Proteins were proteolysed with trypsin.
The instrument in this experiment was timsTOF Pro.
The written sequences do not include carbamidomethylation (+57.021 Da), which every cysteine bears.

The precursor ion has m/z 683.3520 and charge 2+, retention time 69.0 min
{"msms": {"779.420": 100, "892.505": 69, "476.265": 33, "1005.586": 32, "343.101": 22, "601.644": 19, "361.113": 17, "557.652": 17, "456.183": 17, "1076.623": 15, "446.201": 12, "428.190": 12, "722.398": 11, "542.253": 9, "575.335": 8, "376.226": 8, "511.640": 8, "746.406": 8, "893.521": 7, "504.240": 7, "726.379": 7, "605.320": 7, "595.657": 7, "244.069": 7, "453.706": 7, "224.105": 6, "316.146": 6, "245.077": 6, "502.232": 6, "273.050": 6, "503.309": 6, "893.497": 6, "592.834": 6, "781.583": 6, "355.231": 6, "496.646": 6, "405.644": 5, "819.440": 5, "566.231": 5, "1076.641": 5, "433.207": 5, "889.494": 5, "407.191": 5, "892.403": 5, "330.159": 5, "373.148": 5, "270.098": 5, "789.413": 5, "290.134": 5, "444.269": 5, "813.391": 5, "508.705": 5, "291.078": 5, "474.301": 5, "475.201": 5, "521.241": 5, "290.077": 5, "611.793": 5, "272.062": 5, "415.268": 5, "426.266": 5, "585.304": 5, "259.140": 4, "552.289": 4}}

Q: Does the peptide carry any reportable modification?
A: No, nothing to report.

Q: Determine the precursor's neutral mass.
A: Mass (neutral) 1364.689 Da, computed as (m/z − 1.00728) × 2.

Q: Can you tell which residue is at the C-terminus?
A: Lysine [K].

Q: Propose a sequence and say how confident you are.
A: ECALLGFVTDLK
Probability correct: 99%
Competing matches: none in contention

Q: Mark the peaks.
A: 779.420 is y7; 892.505 is y8; 476.265 is y4; 1005.586 is y9; 343.101 is b3-H2O; 361.113 is b3; 456.183 is b4-H2O; 1076.623 is y10; 722.398 is y6; 575.335 is y5; 316.146 is internal VTD; 355.231 is internal ALLG; 290.077 is b2; 272.062 is b2-H2O

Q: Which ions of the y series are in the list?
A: y4, y5, y6, y7, y8, y9 and y10.

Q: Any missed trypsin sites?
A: None present.

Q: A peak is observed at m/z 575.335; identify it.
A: That peak, m/z 575.335, is y5: the last 5 residues (VTDLK), charge 1+.

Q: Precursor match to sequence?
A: The calculated m/z is 683.3578, so the error is -8.4 ppm.